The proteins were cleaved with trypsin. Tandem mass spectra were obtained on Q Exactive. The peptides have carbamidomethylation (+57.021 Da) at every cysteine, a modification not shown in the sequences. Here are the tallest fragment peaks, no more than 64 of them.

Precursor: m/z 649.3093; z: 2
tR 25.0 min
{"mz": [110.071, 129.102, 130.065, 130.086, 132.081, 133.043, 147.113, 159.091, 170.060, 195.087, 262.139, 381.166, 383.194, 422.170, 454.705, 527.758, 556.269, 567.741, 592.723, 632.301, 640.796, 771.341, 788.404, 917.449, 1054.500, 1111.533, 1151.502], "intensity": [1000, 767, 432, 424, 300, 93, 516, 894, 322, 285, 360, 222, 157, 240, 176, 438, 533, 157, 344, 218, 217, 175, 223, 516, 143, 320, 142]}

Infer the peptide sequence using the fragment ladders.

Precursor at m/z 649.3093 and 2+, hence neutral mass 1296.604 Da.

y series (read from the C-terminus; start 19.018, water plus a proton):
y1 147.113: +128.095 = K
y2 262.139: +115.026 = D
y3 422.170: +160.031 = C(+57.02)
y5 632.301: +210.131 = a gap (could be L/I + P, in either order)
y6 788.404: +156.103 = R
y7 917.449: +129.045 = E
y8 1054.500: +137.051 = H
y9 1111.533: +57.033 = G
Final y -> MH+: 186.08 = W

Reading the b ions from the N-terminus, with a proton (1.007) as the start:
b 381.166: +380.159 = residues not identified by this step
b 1151.502: +770.336 = residues not identified by this step
Between the last b ion and the whole peptide (MH+ - H2O): 128.10 = K

Together the steps give WGHER{210.131}CDK, with each open stretch written as its mass.

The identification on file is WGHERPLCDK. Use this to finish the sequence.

- PL: calculated 210.137, observed 210.131
Peptide mass: 1296.603 Da (calculated).

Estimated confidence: 99%
Peak assignments:
imm H	110.071
y1-H2O	129.102
y1-NH3	130.086
imm C(cam)	133.043
y1	147.113
imm W	159.091
internal-GH	195.087
y2	262.139
b3	381.166
y3	422.170
y8++	527.758
y9++	556.269
b9-NH3++	567.741
y5	632.301
precursor-NH3++	640.796
y6	788.404
y7	917.449
y8	1054.500
y9	1111.533
b9	1151.502